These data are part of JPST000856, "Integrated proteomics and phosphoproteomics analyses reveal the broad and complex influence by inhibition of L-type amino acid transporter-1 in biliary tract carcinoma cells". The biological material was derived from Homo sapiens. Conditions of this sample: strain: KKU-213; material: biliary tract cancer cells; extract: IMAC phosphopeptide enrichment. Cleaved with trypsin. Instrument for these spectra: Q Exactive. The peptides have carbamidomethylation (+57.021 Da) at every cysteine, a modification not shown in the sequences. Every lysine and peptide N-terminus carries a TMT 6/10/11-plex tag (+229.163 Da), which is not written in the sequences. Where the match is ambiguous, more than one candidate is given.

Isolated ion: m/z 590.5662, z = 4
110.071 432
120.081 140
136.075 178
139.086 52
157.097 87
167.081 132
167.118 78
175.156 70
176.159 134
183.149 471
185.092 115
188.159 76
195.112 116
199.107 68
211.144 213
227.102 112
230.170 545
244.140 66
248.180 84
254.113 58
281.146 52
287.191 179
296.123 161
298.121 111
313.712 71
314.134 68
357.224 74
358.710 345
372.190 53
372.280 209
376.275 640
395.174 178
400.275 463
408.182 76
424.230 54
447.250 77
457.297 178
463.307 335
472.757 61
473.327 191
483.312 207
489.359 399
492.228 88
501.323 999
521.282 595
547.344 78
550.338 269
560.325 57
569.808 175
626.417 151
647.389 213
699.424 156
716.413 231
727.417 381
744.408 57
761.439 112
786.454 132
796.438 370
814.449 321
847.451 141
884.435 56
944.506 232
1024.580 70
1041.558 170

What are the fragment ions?
internal SP-28 (157.097); internal SP-18 (167.081); internal PP-28 (167.118); internal PI-28 (183.149); internal SP (185.092); internal PP (195.112); internal TP (199.107); internal PI (211.144); internal PE (227.102); intact tag (230.170); b1 (287.191); internal PES-18 (296.123); internal PES (314.134); y5-98^2 (358.710); a2 (372.280); y1 (376.275); b2 (400.275); y6-98^2 (424.230); y2 (463.307); y7-98^2 (472.757); a3 (473.327); b3-18 (483.312); b3 (501.323); y8-98^2 (521.282); y3 (550.338); y9-98^2 (569.808); y4 (647.389); a5 (699.424); y5-98 (716.413); b5 (727.417); a6 (786.454); b6-18 (796.438); b6 (814.449); y6-98 (847.451); y7-98 (944.506); b8 (1024.580); y8-98 (1041.558)

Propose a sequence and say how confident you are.
GLTPESPIVPPPMS(ph)PSSK
Match probability: 0.99

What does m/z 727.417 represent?
The ion at m/z 727.417 is b5, corresponding to the first 5 residues (GLTPE), charge 1+.

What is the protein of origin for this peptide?
Isoform 2B of Cytoplasmic dynein 1 intermediate chain 2 (DYNC1I2, Q13409-2), residues 68 to 85.

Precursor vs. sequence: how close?
Theory gives m/z 590.5651; the error is then +1.9 ppm.

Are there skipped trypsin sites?
None present.